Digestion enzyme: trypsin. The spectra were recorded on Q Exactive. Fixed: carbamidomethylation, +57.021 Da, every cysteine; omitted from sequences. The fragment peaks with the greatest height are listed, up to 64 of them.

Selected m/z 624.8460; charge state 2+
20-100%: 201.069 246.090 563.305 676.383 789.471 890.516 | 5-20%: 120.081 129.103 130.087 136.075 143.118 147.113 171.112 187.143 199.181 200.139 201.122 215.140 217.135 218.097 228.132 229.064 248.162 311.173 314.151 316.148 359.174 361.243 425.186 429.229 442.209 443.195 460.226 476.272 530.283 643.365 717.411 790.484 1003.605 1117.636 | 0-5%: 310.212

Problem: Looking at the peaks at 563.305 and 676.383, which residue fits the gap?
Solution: A residue mass of 113.084, that of leucine or isoleucine (L/I), matches the observed gap of 113.078.

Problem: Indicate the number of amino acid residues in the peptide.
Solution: 11 residues.

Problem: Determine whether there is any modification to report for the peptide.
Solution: No.

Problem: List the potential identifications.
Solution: MNITLLSDLTK - 99%

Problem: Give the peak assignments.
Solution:
129.103,y1-18
130.087,y1-17
147.113,y1
187.143,internal-IT-28
200.139,internal-NI-28
201.122,internal-LS
215.140,internal-IT
218.097,a2
228.132,internal-NI
229.064,b2-17
246.090,b2
248.162,y2
316.148,internal-LSD
359.174,b3
361.243,y3
442.209,b4-18
443.195,b4-17
460.226,b4
476.272,y4
563.305,y5
676.383,y6
789.471,y7
890.516,y8
1003.605,y9
1117.636,y10

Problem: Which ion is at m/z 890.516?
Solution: Identity of m/z 890.516: y8 - the last 8 residues (TLLSDLTK), charge 1+.

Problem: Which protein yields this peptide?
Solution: Thioredoxin-dependent peroxide reductase, mitochondrial (Prdx3, Q9Z0V6), residues 157 to 167.

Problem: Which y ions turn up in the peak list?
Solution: y1, y2, y3, y4, y5, y6, y7, y8, y9 and y10.